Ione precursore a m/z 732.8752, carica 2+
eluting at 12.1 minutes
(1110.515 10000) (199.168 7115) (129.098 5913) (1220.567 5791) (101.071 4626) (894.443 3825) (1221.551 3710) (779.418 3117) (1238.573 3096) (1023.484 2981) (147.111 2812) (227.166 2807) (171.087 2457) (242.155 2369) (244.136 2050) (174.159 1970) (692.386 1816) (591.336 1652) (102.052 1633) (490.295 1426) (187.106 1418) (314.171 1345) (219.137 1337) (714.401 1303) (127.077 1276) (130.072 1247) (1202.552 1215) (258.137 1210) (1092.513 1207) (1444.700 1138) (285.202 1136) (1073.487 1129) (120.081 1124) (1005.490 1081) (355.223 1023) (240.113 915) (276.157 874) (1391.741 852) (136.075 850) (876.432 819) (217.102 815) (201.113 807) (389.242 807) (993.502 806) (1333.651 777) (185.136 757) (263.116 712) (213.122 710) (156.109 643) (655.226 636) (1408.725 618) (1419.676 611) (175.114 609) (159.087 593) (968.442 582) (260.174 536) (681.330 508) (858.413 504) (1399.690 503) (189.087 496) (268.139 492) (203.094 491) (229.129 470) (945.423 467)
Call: LLQSEDSTTTLEK
Conf.: 99%
Calculated mass: 1463.7355 Da | Precursor mass error: +0.2 ppm | Share of listed intensity explained: 47% | Order not shown by the fragments: none
Assignments: y(1) at 147.111; y(2) at 276.157; y(3) at 389.242; y(4) at 490.295; y(5) at 591.336; y(6) at 692.386; y(7) at 779.418; y(8) at 894.443; y(9) at 1023.484; y(10) at 1110.515; y(11) at 1238.573; y(8)-H2O at 876.432; y(9)-H2O at 1005.490; y(10)-H2O at 1092.513; y(11)-H2O at 1220.567; y(11)-NH3 at 1221.551; y(12)-H2O at 1333.651; int. ST at 189.087; immonium Q at 101.071

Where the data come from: The digesting enzyme was trypsin.